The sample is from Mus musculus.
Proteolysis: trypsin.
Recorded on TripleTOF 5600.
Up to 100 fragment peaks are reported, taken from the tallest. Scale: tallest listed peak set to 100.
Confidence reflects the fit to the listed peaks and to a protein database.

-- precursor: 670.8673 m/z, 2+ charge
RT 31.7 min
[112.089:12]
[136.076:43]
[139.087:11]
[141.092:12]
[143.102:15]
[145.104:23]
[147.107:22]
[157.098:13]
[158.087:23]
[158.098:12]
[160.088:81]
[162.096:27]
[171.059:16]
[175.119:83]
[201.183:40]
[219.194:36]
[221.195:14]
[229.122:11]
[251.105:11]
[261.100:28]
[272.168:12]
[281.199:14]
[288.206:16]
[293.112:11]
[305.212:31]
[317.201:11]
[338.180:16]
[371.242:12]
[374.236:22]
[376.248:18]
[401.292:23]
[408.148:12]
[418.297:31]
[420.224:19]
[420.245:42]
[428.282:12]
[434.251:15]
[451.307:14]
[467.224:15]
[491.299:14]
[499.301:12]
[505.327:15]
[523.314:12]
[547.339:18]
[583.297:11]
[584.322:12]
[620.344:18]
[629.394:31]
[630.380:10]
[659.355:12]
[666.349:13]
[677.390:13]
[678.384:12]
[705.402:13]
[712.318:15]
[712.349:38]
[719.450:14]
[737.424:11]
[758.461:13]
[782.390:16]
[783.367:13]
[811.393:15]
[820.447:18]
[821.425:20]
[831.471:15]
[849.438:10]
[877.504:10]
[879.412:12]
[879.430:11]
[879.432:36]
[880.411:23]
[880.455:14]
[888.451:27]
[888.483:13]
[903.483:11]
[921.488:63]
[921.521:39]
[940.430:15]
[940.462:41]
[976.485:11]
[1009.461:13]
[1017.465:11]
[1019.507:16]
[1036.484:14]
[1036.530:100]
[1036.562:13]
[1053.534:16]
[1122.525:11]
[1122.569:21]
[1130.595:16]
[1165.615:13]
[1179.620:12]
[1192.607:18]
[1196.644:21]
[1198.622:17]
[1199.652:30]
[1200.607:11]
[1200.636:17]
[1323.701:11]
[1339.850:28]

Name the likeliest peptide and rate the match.
(itraq8)-DYEVELLR
Chance of being right: 99%
Close rivals: -

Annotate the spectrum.
immonium Y = 136.076 | y1 = 175.119 | y2 = 288.206 | whole tag = 305.212 | y3 = 401.292 | b1 = 420.245 | b2 = 583.297 | y5 = 629.394 | b3 = 712.349 | y7-H2O = 903.483 | y7 = 921.488 | b5 = 940.462 | b6 = 1053.534